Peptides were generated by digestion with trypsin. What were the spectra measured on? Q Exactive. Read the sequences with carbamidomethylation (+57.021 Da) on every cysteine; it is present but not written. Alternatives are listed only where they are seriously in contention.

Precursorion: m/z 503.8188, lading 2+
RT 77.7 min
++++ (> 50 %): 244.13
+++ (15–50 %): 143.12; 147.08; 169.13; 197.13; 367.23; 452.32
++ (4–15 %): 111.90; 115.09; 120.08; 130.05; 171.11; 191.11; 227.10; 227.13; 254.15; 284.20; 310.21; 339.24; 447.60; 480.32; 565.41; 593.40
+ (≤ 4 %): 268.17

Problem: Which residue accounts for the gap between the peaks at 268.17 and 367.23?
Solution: The step is 99.06; valine (V) has residue mass 99.07 and matches it.

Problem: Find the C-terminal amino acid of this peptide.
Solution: Q, that is, glutamine.

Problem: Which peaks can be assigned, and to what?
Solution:
147.08,y1
244.13,y2
171.11,b2
268.17,b3
367.23,b4
480.32,b5
130.05,y1-NH3
227.10,y2-NH3
143.12,a2
339.24,a4
452.32,a5
169.13,PV-CO internal
197.13,PV internal
284.20,LGL internal
310.21,IPV internal
593.40,PVLGLL internal

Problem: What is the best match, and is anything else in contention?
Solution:
* GIPVLGLLPQ (0.99)

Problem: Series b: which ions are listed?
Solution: b2, b3, b4 and b5.

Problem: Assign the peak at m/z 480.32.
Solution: The peak at m/z 480.32 comes from b5, that is, the first 5 residues (GIPVL), charge 1+.

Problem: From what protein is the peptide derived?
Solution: DRTGG domain-containing protein (Synpcc7942_0863, Q31PX6), residues 226 to 235.